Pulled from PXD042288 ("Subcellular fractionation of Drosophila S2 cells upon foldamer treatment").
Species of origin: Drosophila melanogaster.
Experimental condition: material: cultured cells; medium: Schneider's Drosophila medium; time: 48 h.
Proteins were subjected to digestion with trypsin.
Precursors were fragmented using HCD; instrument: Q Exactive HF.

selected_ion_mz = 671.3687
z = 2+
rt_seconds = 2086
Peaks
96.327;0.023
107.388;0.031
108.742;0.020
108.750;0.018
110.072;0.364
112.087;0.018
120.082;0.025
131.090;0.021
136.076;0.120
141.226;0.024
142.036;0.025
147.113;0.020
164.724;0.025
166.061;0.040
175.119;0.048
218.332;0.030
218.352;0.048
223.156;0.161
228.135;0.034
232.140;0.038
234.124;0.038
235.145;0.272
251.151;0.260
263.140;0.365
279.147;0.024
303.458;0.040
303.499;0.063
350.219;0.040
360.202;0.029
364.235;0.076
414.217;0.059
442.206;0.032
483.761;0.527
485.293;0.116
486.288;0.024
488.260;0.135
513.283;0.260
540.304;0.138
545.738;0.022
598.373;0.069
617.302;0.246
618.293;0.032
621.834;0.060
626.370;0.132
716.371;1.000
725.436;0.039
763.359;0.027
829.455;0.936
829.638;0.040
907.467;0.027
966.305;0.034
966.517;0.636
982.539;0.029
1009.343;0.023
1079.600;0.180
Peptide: VYIHIVEQQGR
Confidence: near certain, 99%
Mods: none; Bond coverage: 10 of 10; Species: Drosophila melanogaster; Order not fixed by the main ion series: none
Fragment matches:
  175.119 y_1 +R
  232.140 y_2 +G
  360.202 y_3 +Q
  488.260 y_4 +Q
  617.302 y_5 +E
  716.371 y_6 +V
  829.455 y_7 +I
  966.517 y_8 +H
  483.761 y_8(2+)
  1079.600 y_9 +I
  540.304 y_9(2+)
  621.834 y_10(2+) +Y
  263.140 b_2 +VY
  513.283 b_4 +IH
  626.370 b_5 +I
  725.436 b_6 +V
  982.539 b_8 +EQ
  235.145 a_2
  485.293 a_4
  598.373 a_5
  223.156 internal-IH-CO
  251.151 internal-IH
  350.219 internal-HIV
  364.235 internal-IHI
  414.217 internal-YIH
  110.072 Imm-H
  112.087 Imm-R-NH3
  136.076 Imm-Y